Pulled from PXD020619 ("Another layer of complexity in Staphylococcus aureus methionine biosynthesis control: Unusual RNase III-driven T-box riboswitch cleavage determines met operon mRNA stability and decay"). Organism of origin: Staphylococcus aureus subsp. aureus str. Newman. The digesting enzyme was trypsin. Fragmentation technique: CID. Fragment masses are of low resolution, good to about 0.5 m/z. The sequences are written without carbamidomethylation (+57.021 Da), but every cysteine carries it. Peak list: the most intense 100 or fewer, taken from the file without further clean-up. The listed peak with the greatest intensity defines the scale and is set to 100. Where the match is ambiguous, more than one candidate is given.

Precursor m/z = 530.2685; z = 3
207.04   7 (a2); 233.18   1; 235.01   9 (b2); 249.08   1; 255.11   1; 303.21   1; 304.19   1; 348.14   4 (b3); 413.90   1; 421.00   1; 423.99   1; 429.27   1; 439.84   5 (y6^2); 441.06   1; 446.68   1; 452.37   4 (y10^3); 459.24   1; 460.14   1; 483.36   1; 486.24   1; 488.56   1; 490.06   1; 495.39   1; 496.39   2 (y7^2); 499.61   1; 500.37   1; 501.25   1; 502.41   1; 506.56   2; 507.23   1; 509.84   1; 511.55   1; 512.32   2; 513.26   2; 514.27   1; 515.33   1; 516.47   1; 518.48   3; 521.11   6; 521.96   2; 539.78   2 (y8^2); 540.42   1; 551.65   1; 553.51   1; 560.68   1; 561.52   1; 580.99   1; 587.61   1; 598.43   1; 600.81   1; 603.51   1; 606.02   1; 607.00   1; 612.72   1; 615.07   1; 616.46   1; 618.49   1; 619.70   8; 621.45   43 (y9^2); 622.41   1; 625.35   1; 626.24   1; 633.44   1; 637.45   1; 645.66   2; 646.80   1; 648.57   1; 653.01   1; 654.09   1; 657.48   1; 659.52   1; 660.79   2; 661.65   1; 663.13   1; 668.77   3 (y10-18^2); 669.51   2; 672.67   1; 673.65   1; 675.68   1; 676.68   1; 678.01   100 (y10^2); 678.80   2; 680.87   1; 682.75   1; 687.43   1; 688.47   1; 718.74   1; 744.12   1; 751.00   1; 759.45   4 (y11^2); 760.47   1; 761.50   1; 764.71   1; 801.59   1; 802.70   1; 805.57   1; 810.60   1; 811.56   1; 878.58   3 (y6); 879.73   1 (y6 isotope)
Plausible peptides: {"AYLYSLPYHYYK[Label:13C(6)15N(2)]": "near certain, 99%"}
Modifications: a heavy SILAC label on K12
Molecular formula: C74[13C]6H105N13[15N]2O19
Monoisotopic mass: 1587.7853 Da
Error: -1.0 ppm
Intensity explained: 68%
Bonds covered: 6 of 11
Protein: Acetate kinase (ackA, A6QHP5)
Location: 158-169
Species: Staphylococcus aureus
Measured neutral mass: 1587.784 Da